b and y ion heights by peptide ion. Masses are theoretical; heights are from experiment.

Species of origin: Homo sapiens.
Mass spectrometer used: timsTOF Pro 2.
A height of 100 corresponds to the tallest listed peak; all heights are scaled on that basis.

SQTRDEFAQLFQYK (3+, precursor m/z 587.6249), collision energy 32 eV
310.176	100	y2
432.696	86	b7++
468.215	58	b8++
585.303	47	y4
587.301	84	y9++
588.274	79	b5
826.446	69	y6
864.385	47	b7
897.483	38	y7
935.422	65	b8

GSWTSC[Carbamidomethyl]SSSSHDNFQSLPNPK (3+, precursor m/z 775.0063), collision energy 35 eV
244.166	52	y2
432.188	46	b4
455.261	43	y4
519.220	76	b5
568.345	28	y5
648.820	100	y11++
655.377	44	y6
679.250	32	b6
692.336	29	y12++
735.852	46	y13++
766.282	40	b7
779.368	50	y14++
783.436	24	y7
822.884	34	y15++
878.337	30	b16++
902.900	43	y16++
930.504	37	y8
946.416	65	y17++
996.939	51	y18++
1044.547	27	y9
1089.979	31	y19++
1159.574	21	y10
1296.633	20	y11
1393.507	30	b13

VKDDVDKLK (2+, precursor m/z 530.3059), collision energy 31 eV
343.198	21	b3
388.292	46	y3
458.225	85	b4
503.319	59	y4
602.387	50	y5
672.320	70	b6
717.414	57	y6
800.415	37	b7
832.441	100	y7
913.499	62	b8
960.536	29	y8

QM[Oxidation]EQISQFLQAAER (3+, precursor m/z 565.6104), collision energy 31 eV
375.199	82	y3
405.144	24	b3
446.236	94	y4
533.202	62	b4
574.294	100	y5
646.286	35	b5
687.378	73	y6
733.319	46	b6
834.447	62	y7
861.377	17	b7
962.505	64	y8
1008.445	21	b8
1049.537	42	y9
1121.530	52	b9

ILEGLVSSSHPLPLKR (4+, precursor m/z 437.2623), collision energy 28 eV
227.175	15	b2
303.214	15	y2
362.247	21	y6++
413.239	14	b4
416.298	19	y3
430.777	20	y7++
513.351	29	y4
517.809	41	y9++
526.324	20	b5
561.325	27	y10++
610.859	29	y11++
626.435	16	y5
695.912	15	y13++
723.488	100	y6
760.433	18	y14++
860.547	8	y7
947.578	12	y8
1121.643	13	y10
1220.711	10	y11

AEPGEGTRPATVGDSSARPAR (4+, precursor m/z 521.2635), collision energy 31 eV
329.193	47	y6++
355.161	57	b4
372.709	61	y7++
458.733	100	y9++
558.791	79	y11++
594.310	52	y12++
642.836	93	y13++
771.411	28	y15++
870.419	4	b18++

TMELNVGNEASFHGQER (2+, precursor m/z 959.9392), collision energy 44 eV
489.242	80	y4
626.300	50	y5
688.333	71	b6
773.369	100	y6
931.438	80	y8
988.440	39	b9
1060.481	68	y9
1174.524	38	y10
1231.545	56	y11

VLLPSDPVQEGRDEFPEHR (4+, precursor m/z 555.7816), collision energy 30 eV
213.160	77	b2
312.178	52	y2
538.273	48	y4
571.771	44	y9++
625.356	31	b6
636.292	100	y10++
685.342	30	y5
700.321	47	y11++
722.408	32	b7
749.855	64	y12++
798.382	32	y13++
814.384	35	y6
821.477	43	b8
855.895	44	y14++
899.411	35	y15++
929.411	38	y7
947.938	56	y16++

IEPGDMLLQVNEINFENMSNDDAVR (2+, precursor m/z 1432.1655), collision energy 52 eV
460.251	87	y4
756.360	76	b7
776.353	30	y7
869.444	62	b8
907.394	85	y8
1150.479	80	y10
1210.614	100	b11

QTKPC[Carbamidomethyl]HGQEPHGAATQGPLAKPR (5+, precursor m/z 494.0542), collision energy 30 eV
400.267	56	y3
471.304	50	y4
584.388	76	y5
681.441	60	y6
700.891	100	y14++
714.826	62	b13++
738.462	73	y7
800.868	83	b15++

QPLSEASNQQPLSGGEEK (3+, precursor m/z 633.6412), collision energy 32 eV
408.709	100	y8++
519.241	49	y5
606.273	53	y6
713.346	73	b7
816.410	83	y8
827.389	65	b8
944.468	38	y9

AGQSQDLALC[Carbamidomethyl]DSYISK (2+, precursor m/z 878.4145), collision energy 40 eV
257.124	100	b3
344.156	67	b4
587.242	91	b6
597.324	92	y5
700.326	98	b7
712.351	92	y6
771.363	80	b8
872.382	75	y7
884.447	73	b9
985.466	67	y8
1044.478	54	b10
1056.503	47	y9
1412.673	40	y12

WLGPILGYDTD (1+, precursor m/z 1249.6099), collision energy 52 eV
357.192	59	b3
567.329	71	b5
570.204	87	y5
680.413	52	b6
683.288	100	y6
737.434	15	b7
893.425	75	y8
950.447	65	y9
1015.525	58	b9
1063.531	49	y10
1116.572	67	b10

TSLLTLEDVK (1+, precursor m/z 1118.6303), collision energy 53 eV
516.303	100	b5
603.335	57	y5
704.383	86	y6
873.456	56	b8
972.525	55	b9